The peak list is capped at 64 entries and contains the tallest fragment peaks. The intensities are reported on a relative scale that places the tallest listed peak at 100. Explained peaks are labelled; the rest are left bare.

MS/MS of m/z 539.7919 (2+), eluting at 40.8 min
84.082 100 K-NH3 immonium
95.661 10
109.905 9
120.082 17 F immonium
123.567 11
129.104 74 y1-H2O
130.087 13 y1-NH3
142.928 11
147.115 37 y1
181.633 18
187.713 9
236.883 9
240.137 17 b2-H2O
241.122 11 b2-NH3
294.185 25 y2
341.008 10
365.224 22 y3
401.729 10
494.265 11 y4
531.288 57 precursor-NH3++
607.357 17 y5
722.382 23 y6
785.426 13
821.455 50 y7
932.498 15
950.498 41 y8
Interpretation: KEVDIEAFK 0.99
Molecular formula: C49H79N11O16
Precursor mass error: -1.3 ppm
Backbone bonds with an ion: 8 of 8
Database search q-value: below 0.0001
Neutral mass: 1077.569 Da
Order taken from the database: none

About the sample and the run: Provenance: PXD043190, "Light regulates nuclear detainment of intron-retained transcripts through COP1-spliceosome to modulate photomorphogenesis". The sample under study is from Arabidopsis thaliana. Sample details: genotype: DCS2 overexpression (YFP tag); treatment: immunoprecipitation bait DCS2 (YFP tag). enzyme=trypsin. Spectra from Orbitrap Fusion, fragmentation method HCD.